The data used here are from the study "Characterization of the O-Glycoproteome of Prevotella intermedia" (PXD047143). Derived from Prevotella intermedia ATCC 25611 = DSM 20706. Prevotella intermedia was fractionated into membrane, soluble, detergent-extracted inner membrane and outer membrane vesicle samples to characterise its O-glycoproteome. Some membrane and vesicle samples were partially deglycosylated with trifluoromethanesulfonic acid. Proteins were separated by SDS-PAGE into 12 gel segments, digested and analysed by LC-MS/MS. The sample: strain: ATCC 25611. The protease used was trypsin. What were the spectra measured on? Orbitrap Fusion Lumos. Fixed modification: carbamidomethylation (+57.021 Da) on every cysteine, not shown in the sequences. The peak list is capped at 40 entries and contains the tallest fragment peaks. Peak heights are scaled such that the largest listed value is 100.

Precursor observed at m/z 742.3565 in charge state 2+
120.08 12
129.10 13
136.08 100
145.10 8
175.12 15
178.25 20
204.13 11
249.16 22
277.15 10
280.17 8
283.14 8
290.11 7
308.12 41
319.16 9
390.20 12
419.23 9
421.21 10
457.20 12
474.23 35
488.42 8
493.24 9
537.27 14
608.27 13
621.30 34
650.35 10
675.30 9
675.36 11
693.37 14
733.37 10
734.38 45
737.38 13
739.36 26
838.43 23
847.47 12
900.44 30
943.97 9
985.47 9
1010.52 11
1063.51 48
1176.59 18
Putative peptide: SGYIYYSLFAN(+0.98)GK
Match confidence: 99%
Modified residues: deamidation on N11
Elemental formula: C71H98N14O21
Precursor error: -3.1 ppm
Explained intensity: 53%
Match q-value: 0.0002
Measured neutral mass: 1482.698 Da
Peak annotations:
120.08 12 F immonium
129.10 13 y1-H2O+
136.08 100 Y immonium
145.10 8 ?
175.12 15 ?
178.25 20 ?
204.13 11 y2+
249.16 22 internal YI-CO
277.15 10 internal YI
280.17 8 ?
283.14 8 ?
290.11 7 b3-H2O+
308.12 41 b3+
319.16 9 y3+
390.20 12 y4+
419.23 9 internal SLFA
421.21 10 b4+
457.20 12 ?
474.23 35 ?
488.42 8 ?
493.24 9 ?
537.27 14 y5+
608.27 13 ?
621.30 34 ?
650.35 10 y6+
675.30 9 ?
675.36 11 ?
693.37 14 ?
733.37 10 ?
734.38 45 ?
737.38 13 y7+
739.36 26 ?
838.43 23 ?
847.47 12 ?
900.44 30 y8+
943.97 9 ?
985.47 9 ?
1010.52 11 ?
1063.51 48 y9+
1176.59 18 y10+